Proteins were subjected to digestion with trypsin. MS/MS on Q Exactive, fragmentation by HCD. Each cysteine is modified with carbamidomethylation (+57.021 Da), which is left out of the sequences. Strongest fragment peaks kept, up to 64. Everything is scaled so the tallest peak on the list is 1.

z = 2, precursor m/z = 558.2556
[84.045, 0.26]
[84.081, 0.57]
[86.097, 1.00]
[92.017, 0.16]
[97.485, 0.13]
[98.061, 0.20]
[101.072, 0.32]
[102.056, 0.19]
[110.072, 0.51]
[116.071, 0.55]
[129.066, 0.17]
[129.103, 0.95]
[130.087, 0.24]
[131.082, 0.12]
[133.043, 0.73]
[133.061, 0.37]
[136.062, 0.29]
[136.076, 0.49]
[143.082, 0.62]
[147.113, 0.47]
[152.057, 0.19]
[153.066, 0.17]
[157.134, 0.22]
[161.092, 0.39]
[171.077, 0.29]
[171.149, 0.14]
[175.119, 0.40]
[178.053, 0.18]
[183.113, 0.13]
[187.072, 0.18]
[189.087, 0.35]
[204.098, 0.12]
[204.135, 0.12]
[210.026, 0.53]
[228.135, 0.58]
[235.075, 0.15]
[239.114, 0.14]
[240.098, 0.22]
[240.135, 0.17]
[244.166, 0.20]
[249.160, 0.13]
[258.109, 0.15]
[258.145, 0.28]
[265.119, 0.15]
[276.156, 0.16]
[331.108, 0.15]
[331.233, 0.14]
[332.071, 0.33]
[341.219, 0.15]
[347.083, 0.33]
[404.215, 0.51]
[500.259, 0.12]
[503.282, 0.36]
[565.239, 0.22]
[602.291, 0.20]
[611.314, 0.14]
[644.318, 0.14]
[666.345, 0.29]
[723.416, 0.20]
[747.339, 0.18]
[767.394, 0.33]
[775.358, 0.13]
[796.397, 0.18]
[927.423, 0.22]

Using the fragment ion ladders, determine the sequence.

Precursor at m/z 558.2556 and 2+, hence neutral mass 1114.497 Da.

y series (read from the C-terminus; start 19.018, water plus a proton):
y1 147.113: +128.095 = K
y2 276.156: +129.043 = E
y ion 404.215: +128.059 = a gap (could be Q, or A + G, in either order)
y ion 503.282: +99.067 = V
y ion 666.345: +163.063 = Y
y ion 767.394: +101.049 = T
y ion 927.423: +160.029 = C(+57.02)
From the final y ion to the whole peptide (MH+): 188.08 = a gap (could be G + M, or S + T, in either order)

Sequence with mass gaps: [188.08 Da]CTYV[128.059 Da]EK.

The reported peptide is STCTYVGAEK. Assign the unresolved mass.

188.08 Da is ST, whose residues add up to 188.080.
128.059 Da is GA, whose residues add up to 128.059.
Whole peptide: calculated 1114.496 Da, measured 1114.497.

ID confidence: 99%
Ion assignments:
84.045,imm. E-H2O
84.081,imm. K-NH3
102.056,imm. E
129.103,y1-H2O
130.087,y1-NH3
133.043,imm. C(cam)
136.076,imm. Y
147.113,y1
161.092,a2
171.077,b2-H2O
189.087,b2
228.135,int. VGA
240.098,int. GAE-H2O
258.109,int. GAE
258.145,y2-H2O
276.156,y2
331.108,b3-H2O
404.215,y4
503.282,y5
666.345,y6
767.394,y7
927.423,y8